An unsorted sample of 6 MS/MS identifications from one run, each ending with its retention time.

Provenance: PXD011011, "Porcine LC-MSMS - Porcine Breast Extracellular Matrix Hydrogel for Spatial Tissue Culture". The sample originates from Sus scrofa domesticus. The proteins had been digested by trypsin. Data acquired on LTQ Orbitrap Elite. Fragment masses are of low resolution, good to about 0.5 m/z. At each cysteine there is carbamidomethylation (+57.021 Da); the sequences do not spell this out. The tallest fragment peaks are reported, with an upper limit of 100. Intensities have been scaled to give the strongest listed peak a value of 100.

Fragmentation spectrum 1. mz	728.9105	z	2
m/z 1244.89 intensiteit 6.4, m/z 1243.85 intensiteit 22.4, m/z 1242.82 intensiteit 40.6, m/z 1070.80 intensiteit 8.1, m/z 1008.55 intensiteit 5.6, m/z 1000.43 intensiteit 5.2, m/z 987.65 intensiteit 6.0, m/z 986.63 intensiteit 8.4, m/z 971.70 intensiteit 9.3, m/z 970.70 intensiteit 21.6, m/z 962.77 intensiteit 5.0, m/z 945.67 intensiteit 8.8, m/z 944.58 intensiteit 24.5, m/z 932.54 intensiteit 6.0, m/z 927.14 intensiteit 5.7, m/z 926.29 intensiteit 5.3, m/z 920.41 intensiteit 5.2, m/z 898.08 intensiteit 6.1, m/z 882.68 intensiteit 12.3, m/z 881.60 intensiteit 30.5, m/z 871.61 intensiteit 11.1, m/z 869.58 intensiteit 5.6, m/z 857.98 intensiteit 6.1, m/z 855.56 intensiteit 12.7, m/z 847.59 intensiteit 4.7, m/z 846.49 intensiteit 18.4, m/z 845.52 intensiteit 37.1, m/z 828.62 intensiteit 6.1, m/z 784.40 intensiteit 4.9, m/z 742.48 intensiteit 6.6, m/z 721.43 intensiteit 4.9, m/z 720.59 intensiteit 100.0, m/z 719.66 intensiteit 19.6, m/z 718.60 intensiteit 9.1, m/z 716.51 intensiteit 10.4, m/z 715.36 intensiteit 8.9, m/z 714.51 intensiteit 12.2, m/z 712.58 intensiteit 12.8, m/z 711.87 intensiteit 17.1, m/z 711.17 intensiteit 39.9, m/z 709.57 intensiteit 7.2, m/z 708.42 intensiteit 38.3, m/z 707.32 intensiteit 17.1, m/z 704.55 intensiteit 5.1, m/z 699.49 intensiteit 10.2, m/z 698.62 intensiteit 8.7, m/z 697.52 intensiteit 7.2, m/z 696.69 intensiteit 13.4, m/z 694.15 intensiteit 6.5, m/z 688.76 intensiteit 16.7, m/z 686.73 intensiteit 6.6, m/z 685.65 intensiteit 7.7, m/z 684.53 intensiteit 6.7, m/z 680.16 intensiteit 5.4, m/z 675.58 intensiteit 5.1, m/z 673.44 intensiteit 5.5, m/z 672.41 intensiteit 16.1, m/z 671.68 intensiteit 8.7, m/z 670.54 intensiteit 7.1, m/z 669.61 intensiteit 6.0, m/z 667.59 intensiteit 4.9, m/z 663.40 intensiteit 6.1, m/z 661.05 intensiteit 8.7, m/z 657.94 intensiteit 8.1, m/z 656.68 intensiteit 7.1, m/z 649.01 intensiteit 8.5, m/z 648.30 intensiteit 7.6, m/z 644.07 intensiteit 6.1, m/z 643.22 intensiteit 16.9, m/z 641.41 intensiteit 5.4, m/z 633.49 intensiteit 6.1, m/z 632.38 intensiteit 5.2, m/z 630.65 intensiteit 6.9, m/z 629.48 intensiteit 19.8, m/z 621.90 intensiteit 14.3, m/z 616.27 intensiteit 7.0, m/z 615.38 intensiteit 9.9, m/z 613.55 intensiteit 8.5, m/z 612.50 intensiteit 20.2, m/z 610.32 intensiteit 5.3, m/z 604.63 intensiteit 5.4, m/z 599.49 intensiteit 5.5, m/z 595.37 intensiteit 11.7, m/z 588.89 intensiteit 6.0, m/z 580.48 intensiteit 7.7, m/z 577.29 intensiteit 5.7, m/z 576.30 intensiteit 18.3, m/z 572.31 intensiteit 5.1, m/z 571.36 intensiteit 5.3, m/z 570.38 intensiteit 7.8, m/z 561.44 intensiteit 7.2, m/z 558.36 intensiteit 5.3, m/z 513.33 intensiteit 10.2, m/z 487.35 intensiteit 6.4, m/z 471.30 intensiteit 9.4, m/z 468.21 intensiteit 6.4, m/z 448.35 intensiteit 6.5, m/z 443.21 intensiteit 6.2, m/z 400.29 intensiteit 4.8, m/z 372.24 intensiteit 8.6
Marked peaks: y5 576.30, y7 +IR 845.52, y8 +V 944.58, y12²⁺ 672.41, b4 400.29, b5 +L 513.33, b6 +V 612.50, b8 +IR 881.60, b11 +PYT 1242.82, b11²⁺ 621.90, y5-H2O 558.36, b6-NH3 595.37, b7-NH3 708.42, a4 372.24, y5 M+1 577.29, b6 M+1 613.55, b7-NH3 M+1 709.57, y7 M+1 846.49, b8 M+1 882.68, y8 M+1 945.67, b11 M+1 1243.85
First choice: IDGNLVIRPYTPV [99%]
RT: 124.1 min

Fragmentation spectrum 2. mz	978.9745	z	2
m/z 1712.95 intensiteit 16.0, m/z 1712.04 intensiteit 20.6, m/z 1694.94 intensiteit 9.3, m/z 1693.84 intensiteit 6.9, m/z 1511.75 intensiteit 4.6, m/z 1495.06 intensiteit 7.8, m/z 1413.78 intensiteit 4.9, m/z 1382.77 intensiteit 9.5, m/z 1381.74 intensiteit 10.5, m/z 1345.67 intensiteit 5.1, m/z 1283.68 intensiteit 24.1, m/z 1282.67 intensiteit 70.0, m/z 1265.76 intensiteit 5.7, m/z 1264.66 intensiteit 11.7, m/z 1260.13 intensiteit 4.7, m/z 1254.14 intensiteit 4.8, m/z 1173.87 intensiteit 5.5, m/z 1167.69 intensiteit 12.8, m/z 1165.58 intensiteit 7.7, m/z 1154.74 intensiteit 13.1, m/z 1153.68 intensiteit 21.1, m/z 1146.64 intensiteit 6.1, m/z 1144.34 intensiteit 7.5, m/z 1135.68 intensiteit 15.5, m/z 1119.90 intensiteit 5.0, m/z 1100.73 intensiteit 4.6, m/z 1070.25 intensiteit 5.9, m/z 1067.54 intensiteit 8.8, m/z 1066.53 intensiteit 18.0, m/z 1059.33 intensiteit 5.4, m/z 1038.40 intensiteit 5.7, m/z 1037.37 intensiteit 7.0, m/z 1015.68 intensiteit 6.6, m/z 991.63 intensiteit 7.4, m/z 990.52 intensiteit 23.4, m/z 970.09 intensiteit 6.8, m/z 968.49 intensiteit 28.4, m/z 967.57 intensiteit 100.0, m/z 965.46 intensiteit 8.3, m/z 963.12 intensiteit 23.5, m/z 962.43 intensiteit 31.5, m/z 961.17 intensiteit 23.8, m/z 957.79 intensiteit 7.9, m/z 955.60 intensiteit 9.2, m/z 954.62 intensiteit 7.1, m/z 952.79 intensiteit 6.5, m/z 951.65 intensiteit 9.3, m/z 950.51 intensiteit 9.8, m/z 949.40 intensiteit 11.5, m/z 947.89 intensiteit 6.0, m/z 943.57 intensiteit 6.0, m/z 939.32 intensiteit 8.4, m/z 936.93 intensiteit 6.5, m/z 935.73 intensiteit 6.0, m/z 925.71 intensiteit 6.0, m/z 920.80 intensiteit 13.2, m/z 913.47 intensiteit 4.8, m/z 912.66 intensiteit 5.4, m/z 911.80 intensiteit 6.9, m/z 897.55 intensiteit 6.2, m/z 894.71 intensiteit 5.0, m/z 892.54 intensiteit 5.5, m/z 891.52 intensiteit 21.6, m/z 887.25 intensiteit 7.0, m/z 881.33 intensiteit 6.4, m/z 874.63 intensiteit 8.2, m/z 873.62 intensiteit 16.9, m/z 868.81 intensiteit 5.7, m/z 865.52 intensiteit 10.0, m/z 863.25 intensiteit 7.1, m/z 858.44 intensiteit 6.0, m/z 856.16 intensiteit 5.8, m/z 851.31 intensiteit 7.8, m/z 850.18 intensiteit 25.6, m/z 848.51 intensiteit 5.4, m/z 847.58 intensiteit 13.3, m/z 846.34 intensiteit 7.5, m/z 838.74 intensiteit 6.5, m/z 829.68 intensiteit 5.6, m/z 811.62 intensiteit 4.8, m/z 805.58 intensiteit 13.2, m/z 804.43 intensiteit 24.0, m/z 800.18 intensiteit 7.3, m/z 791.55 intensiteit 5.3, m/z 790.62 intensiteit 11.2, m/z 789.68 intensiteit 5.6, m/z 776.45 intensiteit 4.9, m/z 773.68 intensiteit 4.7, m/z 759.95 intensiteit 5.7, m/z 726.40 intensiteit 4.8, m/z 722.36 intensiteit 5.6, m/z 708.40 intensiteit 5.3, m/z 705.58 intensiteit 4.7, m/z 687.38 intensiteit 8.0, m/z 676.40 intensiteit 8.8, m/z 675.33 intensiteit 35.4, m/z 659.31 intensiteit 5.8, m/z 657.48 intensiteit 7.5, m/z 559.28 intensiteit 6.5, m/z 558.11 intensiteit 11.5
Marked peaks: y8 804.43, y9 +Y 967.57, y10 +V 1066.53, y11 +T 1167.69, y12 +D 1282.67, y13 +V 1381.74, b8 891.52, b9 +V 990.52, b10 +Y 1153.68, b14 1511.75, y9-H2O 949.40, b8-H2O 873.62, b10-H2O 1135.68, y7 or b6 675.33, b11-H2O or y12-H2O 1264.66, precursor-H2O²⁺ 970.09, y8 M+1 805.58, b8-H2O M+1 874.63, b8 M+1 892.54, y9 M+1 968.49, b9 M+1 991.63, y10 M+1 1067.54, b10 M+1 1154.74, y12 M+1 1283.68, y13 M+1 1382.77
First choice: FVSEIVDTVYEGGDSIQV [99%]
RT: 162.3 min

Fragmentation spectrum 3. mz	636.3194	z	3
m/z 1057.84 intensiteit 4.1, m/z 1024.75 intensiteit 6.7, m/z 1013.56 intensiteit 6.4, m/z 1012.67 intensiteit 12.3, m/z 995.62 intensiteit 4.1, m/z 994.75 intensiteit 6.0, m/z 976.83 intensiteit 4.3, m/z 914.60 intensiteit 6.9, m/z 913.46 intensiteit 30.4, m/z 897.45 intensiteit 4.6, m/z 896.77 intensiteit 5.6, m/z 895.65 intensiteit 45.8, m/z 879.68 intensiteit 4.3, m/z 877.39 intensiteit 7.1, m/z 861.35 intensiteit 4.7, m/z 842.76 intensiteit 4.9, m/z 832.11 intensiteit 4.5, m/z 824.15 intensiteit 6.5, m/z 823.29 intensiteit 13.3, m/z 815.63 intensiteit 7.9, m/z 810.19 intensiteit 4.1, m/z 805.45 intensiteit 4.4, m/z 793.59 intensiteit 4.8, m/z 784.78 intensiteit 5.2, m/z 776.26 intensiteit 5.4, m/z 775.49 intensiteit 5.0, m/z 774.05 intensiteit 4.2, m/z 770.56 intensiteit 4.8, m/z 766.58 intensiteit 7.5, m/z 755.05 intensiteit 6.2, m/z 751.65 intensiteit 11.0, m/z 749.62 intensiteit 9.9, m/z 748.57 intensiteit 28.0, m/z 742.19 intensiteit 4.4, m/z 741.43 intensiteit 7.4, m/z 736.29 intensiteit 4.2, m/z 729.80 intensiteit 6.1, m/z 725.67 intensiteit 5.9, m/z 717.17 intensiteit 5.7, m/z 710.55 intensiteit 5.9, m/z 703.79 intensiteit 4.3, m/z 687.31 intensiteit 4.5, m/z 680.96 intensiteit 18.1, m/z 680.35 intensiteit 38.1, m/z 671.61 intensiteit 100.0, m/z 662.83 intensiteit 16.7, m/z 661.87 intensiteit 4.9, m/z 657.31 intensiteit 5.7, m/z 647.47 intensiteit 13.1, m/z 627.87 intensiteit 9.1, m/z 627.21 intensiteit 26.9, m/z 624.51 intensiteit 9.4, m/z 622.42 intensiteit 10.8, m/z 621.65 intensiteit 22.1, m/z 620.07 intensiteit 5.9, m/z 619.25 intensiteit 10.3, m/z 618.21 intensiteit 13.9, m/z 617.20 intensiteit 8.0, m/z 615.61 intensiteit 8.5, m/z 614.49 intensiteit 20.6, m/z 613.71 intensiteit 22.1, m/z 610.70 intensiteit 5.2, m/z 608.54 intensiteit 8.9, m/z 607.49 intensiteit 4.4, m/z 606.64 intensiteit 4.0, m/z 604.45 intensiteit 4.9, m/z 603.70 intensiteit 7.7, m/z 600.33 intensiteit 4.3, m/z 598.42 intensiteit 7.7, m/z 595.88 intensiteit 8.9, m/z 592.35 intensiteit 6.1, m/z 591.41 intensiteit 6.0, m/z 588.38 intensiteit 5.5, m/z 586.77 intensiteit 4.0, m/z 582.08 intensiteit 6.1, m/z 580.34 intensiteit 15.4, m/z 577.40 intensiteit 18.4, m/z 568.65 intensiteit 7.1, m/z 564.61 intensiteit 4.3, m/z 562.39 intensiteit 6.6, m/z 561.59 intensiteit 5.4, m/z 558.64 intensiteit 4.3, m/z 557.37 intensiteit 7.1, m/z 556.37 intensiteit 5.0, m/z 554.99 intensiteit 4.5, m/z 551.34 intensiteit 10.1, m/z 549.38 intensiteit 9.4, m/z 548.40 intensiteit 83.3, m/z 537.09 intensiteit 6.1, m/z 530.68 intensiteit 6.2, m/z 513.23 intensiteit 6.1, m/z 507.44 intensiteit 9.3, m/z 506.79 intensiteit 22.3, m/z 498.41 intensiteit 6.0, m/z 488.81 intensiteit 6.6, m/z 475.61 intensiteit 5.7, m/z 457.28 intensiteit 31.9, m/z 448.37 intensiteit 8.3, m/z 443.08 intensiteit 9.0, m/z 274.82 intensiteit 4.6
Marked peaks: y4 548.40, y5 +V 647.47, y6 +T 748.57, y7 +F 895.65, y8 +V 994.75, b7 766.58, b8 +F 913.46, b8²⁺ 457.28, b9 +V 1012.67, b9²⁺ 506.79, b10²⁺ +F 580.34, b12²⁺ +TV 680.35, b12-H2O²⁺ 671.61, a6 624.51, y7²⁺ or b8-H2O²⁺ 448.37, y4 M+1 549.38, y6 M+1 749.62, y7 M+1 896.77, b8 M+1 914.60, y8 M+1 995.62, b9 M+1 1013.56
First choice: HIATNDNFVFTVPEFR [99%]
RT: 133.2 min

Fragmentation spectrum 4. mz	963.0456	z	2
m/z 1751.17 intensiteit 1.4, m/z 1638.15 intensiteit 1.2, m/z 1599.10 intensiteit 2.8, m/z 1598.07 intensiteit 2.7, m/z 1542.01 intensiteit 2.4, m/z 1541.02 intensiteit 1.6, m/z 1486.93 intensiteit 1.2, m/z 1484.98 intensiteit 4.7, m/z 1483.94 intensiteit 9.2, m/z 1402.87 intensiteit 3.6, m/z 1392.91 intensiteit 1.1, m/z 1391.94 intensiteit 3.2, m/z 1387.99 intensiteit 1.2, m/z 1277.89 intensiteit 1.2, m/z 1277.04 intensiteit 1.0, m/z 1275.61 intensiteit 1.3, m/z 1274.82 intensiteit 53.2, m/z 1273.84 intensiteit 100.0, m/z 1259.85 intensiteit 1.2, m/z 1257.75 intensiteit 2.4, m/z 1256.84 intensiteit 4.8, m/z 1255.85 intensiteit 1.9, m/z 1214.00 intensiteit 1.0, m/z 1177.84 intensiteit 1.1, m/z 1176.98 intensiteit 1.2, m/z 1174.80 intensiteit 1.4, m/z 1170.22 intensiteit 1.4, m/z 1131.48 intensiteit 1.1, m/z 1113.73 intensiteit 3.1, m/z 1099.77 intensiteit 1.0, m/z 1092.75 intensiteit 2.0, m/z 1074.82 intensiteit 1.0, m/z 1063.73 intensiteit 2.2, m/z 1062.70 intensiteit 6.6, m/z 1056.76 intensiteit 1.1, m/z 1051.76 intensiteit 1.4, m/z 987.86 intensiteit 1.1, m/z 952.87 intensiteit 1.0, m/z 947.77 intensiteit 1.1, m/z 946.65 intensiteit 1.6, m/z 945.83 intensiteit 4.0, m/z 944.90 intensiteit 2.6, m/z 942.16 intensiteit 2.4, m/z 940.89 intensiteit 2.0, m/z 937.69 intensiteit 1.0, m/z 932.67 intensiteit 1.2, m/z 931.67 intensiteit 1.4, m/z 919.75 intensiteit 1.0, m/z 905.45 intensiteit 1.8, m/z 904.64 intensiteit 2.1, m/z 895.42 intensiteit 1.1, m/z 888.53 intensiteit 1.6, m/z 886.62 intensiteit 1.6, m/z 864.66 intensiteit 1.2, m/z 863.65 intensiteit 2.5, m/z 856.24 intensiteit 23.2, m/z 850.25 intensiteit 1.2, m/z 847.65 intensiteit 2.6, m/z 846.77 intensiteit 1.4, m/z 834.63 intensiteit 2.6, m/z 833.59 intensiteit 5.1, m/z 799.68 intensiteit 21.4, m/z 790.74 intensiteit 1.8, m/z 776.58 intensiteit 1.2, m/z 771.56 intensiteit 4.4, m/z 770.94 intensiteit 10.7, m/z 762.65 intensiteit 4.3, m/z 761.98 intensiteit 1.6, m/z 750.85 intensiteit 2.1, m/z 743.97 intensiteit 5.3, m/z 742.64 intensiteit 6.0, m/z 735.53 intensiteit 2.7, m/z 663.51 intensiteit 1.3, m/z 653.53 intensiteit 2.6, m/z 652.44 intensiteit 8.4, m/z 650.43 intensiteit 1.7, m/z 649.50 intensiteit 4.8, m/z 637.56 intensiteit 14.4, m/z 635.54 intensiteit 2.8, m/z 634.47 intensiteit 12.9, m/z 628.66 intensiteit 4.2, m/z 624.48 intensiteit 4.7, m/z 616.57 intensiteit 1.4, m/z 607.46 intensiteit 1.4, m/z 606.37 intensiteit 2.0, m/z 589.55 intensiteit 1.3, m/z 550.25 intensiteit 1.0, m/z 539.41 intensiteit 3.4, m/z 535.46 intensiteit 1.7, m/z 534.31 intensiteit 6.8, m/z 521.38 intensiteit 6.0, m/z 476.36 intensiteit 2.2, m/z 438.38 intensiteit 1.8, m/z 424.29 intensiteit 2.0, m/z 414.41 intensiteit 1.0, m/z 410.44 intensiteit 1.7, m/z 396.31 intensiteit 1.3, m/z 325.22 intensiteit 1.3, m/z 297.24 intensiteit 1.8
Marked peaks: y4 534.31, y5 +D 649.50, y6 +L 762.65, y7 +A 833.59, y8 +A 904.64, y10 +TG 1062.70, y12 +PN 1273.84, y12²⁺ 637.56, y14 +PI 1483.94, y14²⁺ 742.64, y15²⁺ +G 770.94, y16 +G 1598.07, y16²⁺ 799.68, y17²⁺ +L 856.24, b6 539.41, b7 +I 652.44, b9 +PN 863.65, b15 1391.94, y12-NH3 1256.84, b6-H2O 521.38, b7-H2O 634.47, a7 624.48, y4 M+1 535.46, b7-H2O M+1 635.54, y5 M+1 650.43, b7 M+1 653.53, y7 M+1 834.63, b9 M+1 864.66, y10 M+1 1063.73, y12-NH3 M+1 1257.75, y12 M+1 1274.82, b15 M+1 1392.91, y14 M+1 1484.98, y16 M+1 1599.10
First choice: TLLGGPIPNTGAALDFVLR [99%]
RT: 164.5 min

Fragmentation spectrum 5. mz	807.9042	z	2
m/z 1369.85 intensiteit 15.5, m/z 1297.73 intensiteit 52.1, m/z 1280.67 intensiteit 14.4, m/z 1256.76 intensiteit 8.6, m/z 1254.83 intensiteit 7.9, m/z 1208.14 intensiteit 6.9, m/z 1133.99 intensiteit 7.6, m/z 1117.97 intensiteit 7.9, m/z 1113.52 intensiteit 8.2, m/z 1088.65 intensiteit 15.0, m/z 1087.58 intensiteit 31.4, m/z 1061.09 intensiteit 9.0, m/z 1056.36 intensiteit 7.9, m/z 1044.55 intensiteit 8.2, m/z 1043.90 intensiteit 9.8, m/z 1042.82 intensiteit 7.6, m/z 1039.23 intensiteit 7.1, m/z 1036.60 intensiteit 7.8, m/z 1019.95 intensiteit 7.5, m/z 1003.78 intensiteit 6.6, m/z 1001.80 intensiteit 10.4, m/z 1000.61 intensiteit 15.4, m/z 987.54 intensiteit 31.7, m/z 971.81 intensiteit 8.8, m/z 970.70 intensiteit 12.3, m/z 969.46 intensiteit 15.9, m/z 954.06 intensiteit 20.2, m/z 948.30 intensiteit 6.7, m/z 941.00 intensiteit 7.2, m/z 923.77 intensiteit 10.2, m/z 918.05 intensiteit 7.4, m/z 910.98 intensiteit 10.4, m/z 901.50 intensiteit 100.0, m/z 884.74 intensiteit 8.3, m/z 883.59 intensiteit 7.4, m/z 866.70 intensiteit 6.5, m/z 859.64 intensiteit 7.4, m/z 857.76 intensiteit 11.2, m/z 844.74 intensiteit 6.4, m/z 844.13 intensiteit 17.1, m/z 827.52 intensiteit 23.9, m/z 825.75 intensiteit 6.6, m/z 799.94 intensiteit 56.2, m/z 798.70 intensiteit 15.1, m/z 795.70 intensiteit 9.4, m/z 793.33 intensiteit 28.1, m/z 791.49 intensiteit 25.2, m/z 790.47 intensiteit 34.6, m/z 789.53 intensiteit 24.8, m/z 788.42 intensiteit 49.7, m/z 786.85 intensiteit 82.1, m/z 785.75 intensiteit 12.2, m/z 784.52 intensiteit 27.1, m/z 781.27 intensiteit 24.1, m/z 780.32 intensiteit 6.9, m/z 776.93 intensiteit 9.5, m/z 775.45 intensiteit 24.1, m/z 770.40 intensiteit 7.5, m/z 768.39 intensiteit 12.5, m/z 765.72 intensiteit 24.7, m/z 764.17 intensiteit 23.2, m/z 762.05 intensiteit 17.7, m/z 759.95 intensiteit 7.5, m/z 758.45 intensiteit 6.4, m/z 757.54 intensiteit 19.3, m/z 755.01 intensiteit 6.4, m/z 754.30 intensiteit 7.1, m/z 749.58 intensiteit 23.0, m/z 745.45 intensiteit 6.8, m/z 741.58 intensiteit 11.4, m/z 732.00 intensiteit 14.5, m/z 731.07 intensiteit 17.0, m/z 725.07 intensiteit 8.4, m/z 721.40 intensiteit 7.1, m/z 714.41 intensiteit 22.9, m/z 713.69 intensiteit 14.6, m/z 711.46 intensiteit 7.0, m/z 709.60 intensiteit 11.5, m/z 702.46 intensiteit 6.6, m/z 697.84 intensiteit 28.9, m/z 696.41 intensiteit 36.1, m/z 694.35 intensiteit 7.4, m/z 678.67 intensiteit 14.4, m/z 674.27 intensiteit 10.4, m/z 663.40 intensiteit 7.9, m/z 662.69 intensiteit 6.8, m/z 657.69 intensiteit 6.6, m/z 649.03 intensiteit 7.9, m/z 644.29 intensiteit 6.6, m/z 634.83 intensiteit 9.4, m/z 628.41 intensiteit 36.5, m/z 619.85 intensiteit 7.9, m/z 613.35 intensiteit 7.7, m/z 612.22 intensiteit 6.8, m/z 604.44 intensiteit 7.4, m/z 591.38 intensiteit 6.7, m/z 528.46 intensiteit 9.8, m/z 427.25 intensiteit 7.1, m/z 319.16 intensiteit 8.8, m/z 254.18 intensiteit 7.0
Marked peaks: y6 628.41, y7 +C 788.42, y8 +L 901.50, y9 +V 1000.61, y10 +S 1087.58, y12 +PL 1297.73, b5 528.46, b7 +SV 714.41, b8 +L 827.52, b9 +C 987.54, b10 +G 1044.55, b12 +PD 1256.76, b13 +I 1369.85, y7-H2O 770.40, y8-H2O 883.59, y12-NH3 1280.67, b7-H2O 696.41, b9-H2O 969.46, y7 M+1 789.53, y9 M+1 1001.80, y10 M+1 1088.65
First choice: DTTPLSVLCGPDIQV [99%]
RT: 168.1 min

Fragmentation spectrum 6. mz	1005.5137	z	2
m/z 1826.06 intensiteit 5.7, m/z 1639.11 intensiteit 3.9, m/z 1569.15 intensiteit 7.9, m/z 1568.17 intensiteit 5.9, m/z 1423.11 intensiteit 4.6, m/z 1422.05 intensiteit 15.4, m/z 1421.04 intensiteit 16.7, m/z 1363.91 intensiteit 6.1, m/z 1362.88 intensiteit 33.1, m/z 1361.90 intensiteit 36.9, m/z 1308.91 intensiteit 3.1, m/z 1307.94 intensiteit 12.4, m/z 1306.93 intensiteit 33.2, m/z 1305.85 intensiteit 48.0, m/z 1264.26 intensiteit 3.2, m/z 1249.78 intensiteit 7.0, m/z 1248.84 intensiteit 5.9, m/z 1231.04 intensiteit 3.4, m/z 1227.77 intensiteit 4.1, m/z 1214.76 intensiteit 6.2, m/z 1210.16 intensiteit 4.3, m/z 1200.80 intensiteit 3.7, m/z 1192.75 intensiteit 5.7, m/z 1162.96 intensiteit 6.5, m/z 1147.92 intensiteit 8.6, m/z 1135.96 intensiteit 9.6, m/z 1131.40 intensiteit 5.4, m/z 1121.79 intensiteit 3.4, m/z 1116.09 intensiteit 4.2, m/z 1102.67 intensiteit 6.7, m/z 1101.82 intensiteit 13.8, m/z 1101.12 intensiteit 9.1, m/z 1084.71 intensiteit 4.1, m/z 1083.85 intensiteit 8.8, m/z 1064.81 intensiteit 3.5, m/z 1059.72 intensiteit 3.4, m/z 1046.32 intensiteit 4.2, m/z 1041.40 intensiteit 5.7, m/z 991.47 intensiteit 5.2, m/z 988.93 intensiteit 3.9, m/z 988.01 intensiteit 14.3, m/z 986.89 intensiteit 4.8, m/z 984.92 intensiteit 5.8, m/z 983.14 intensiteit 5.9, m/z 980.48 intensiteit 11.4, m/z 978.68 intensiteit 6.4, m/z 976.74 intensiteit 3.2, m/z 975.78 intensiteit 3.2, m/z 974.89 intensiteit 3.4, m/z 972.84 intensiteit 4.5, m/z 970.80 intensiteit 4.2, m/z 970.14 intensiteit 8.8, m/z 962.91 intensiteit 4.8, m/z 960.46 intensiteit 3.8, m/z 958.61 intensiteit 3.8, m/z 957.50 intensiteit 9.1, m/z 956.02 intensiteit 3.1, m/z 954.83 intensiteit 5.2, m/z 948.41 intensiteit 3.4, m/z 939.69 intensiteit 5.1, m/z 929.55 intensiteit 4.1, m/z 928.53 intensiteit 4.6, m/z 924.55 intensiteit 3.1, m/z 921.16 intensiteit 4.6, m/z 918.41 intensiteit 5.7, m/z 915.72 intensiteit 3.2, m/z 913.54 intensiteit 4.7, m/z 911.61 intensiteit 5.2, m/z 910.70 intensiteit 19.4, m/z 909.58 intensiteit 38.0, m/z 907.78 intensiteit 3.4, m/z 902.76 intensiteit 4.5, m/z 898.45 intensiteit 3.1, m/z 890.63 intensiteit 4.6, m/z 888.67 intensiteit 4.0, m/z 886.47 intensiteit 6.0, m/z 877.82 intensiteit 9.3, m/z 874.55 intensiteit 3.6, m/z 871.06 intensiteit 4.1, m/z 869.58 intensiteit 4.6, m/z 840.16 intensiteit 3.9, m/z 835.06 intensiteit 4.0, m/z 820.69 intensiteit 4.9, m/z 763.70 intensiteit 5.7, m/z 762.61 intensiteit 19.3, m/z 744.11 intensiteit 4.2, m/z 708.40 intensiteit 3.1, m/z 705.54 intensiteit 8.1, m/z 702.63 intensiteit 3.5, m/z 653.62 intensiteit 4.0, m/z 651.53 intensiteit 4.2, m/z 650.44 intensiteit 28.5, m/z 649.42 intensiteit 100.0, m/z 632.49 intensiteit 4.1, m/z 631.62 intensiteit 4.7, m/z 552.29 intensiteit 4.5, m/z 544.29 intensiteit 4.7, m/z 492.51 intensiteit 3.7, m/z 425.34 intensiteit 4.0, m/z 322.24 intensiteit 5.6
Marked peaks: y2 +FR 322.24, y5 +PTE 649.42, y6 +I 762.61, y7 +F 909.58, y9 +LV 1121.79, y11 +PS 1305.85, y12 +D 1421.04, y14 +AF 1639.11, b6 705.54, b10 1101.82, b11 +F 1248.84, b12 +I 1361.90, b4-H2O 425.34, b10-H2O 1083.85, y5 M+1 650.44, y6 M+1 763.70, y7 M+1 910.70, b10-H2O M+1 1084.71, b10 M+1 1102.67, y11 M+1 1306.93, b12 M+1 1362.88, y12 M+1 1422.05
First choice: EEIAFDPSLVFIPTEFR [99%]
RT: 177.1 min